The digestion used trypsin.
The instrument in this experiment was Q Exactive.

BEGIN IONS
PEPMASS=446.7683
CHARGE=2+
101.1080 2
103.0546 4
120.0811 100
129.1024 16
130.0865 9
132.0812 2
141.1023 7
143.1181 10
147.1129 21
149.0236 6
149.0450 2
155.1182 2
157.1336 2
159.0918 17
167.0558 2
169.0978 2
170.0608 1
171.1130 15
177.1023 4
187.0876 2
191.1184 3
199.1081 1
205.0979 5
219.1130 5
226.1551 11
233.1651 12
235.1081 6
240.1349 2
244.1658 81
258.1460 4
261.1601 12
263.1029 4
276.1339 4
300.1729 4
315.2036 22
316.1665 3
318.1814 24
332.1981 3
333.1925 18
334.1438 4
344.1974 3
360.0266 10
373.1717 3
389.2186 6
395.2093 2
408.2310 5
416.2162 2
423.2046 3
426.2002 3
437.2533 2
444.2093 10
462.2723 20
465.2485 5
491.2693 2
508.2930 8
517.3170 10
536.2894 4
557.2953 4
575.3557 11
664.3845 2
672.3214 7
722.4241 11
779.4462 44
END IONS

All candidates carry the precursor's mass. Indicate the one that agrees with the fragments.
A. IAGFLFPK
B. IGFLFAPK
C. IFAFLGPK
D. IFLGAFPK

B; IGFLFAPK. Ion matches (b and y): 4 for A, 9 for B, 5 for C and 5 for D.

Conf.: 0.99
What each peak is:
ion	m/z
imm K	101.11
imm F	120.08
y1-H2O	129.10
y1-NH3	130.09
int. AP-CO	141.10
a2	143.12
y1	147.11
int. AP	169.10
b2	171.11
int. GF-CO	177.10
int. FA-CO	191.12
int. GF	205.10
int. FA	219.11
y2-H2O	226.16
int. FL-CO	233.17
y2	244.17
int. FL	261.16
b3-H2O	300.17
y3	315.20
int. FAP	316.17
b3	318.18
int. LFA	332.20
int. FLF	408.23
y4	462.27
int. GFLF	465.25
y5	575.36
y6	722.42
y7	779.45